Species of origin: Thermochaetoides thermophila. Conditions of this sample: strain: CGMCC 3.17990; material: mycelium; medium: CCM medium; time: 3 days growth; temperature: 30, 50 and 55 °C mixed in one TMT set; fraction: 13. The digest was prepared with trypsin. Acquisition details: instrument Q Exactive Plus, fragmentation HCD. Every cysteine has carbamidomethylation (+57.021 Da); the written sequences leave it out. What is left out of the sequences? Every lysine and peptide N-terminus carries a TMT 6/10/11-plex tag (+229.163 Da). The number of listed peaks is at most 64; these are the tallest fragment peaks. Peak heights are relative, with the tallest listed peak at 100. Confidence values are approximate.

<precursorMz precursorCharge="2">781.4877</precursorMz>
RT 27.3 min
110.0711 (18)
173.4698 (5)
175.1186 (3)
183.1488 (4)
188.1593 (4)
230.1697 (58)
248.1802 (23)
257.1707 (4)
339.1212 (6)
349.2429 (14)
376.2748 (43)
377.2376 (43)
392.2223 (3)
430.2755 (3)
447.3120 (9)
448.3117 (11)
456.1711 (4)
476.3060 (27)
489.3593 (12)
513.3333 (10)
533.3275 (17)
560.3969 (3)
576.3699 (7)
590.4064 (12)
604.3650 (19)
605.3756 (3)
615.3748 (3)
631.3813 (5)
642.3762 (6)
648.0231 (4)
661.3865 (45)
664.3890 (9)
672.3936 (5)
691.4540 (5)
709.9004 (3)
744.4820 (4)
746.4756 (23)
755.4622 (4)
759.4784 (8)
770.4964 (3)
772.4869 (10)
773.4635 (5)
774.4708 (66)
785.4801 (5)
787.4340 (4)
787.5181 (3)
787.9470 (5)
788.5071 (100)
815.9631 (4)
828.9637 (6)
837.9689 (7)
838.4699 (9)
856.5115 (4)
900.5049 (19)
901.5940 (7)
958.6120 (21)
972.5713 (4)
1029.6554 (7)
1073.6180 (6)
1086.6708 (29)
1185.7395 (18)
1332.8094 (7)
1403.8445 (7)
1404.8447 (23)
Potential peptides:
  FVGAGLPTTLK (confidence 0.99)
Formula: C68[13C]8H126N14[15N]2O18; Monoisotopic mass: 1560.9645 Da; Precursor mass error: -2.3 ppm; Explained intensity: 70%; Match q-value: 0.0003; Protein's organism: Chaetomium thermophilum; Precursor neutral mass: 1560.961 Da; Residues the ladder does not order: none
Ions assigned:
tag ion 230.17
a1 349.24
y1 376.27
b1 377.24
a2 448.31
b2 476.31
y2 489.36
b3 533.33
a4 576.37
y3 590.41
b4 604.37
b5 661.39
y4 691.45
a6 746.48
y5-H2O 770.50
precursor-H2O²⁺ 772.49
b6 774.47
y5 788.51
y6 901.59
y7 958.61
b8 972.57
y8 1029.66
b9 1073.62
y9 1086.67
y10 1185.74